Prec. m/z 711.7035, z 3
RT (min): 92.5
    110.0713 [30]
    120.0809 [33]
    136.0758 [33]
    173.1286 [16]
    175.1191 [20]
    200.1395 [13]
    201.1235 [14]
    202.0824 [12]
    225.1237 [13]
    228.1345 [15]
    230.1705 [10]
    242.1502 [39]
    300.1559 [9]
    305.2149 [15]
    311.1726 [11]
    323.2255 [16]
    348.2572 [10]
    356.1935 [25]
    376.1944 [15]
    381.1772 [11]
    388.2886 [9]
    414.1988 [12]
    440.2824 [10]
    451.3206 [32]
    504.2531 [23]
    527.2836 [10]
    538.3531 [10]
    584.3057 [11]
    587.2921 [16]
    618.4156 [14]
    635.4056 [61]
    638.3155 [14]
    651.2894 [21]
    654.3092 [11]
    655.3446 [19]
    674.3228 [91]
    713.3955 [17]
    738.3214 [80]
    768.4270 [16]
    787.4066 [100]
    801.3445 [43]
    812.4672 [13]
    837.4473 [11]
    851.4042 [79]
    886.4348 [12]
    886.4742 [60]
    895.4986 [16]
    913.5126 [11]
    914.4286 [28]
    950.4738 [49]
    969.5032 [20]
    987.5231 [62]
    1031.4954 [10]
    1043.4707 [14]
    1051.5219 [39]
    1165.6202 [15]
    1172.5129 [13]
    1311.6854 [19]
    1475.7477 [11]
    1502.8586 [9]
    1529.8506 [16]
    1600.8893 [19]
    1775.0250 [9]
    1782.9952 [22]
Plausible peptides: {"LQNLDALSNLTVLSM[+15.9949]QSNR": 0.99}
Modifications: oxidation on M15
Formula: C88H153N27O32S
Calculated mass: 2132.0896 Da
Precursor error: -0.4 ppm
Explained intensity: 56%
Backbone bonds with an ion: 14 of 18
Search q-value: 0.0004
Residues the ladder does not order: L1-Q2, L4-D5, S8-N9, S17-N18
Assigned peaks: 175.1191 y1 | 225.1237 b2-17 | 242.1502 b2 | 300.1559 int. LDA | 356.1935 b3 | 376.1944 y3 | 414.1988 int. NLDA | 504.2531 y4 | 584.3057 b5 | 587.2921 y5-64 | 638.3155 b6-17 | 651.2894 y5 | 655.3446 b6 | 674.3228 y6-64 | 738.3214 y6 | 768.4270 b7 | 787.4066 y7-64 | 837.4473 b8-18 | 851.4042 y7 | 886.4742 y8-64 | 950.4738 y8 | 969.5032 b9 | 987.5231 y9-64 | 1051.5219 y9 | 1165.6202 b11-18

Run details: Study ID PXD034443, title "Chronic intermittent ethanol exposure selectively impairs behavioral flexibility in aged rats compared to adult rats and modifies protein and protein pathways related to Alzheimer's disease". The biological material was derived from Rattus norvegicus. The sample: material: hippocampus; time: young adult (8 weeks old at start); tmt mix: ethanol gavage and water gavage rats; fraction: 3. Proteins were cut into peptides with trypsin. Spectra were acquired on Q Exactive HF.